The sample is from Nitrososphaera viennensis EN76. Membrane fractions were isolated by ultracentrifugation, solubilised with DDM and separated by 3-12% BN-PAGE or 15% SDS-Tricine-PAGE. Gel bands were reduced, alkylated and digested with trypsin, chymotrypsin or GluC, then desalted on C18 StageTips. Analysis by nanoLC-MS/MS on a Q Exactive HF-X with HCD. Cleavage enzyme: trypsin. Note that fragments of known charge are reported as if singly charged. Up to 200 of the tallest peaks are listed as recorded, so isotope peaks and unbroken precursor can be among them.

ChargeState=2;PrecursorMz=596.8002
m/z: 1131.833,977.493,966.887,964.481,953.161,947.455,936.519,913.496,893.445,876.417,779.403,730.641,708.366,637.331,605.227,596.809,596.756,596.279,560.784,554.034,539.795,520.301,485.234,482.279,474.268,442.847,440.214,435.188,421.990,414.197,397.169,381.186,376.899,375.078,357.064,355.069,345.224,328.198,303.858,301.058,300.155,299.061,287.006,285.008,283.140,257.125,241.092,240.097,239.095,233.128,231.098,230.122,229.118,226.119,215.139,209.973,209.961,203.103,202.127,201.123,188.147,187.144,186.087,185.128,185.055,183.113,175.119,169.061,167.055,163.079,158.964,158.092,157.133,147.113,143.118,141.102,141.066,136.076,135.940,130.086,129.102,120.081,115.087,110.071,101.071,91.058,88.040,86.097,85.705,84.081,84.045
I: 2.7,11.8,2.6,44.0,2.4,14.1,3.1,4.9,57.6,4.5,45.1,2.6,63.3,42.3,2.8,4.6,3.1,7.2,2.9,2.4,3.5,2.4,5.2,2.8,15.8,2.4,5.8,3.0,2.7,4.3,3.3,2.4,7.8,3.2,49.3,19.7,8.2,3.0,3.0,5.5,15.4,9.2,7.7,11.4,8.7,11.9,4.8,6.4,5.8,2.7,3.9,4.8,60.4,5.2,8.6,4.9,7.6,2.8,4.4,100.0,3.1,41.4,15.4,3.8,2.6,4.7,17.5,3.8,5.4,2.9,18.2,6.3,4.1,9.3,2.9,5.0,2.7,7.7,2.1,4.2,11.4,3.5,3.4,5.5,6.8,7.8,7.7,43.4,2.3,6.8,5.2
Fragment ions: 201.123 a2 | 708.366 y6 | 229.118 b2 | 893.445 y8 | 779.403 y7 | 964.481 y9 | 86.097 Imm-L/I | 637.331 y5 | 175.119 y1 | 474.268 y4 | 186.087 int(AN) | 300.155 b3 | 947.455 y9-NH3 | 257.125 int(ANA) | 345.224 y3 | 136.076 Imm-Y | 88.040 a1 | 158.092 y1-NH3 | 485.234 b5 | 84.045 Imm-E-H2O | 230.122 b2 isotope | 876.417 y8-NH3 | 202.127 a2 isotope | 414.197 b4 | 157.133 int(LA-CO) | 185.128 int(LA) | 397.169 b4-NH3 | 328.198 y3-NH3 | 435.188 int(AAYE)
Ranking: {"DLANAAYEAVR": "secure"}
Modifications: none | Calculated mass: 1191.5884 Da | Error: -2.1 ppm | Backbone bonds with an ion: 8 of 10 | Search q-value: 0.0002 | Protein's organism: Nitrososphaera viennensis | Order not fixed by the main ion series: D1-L2, A9-V10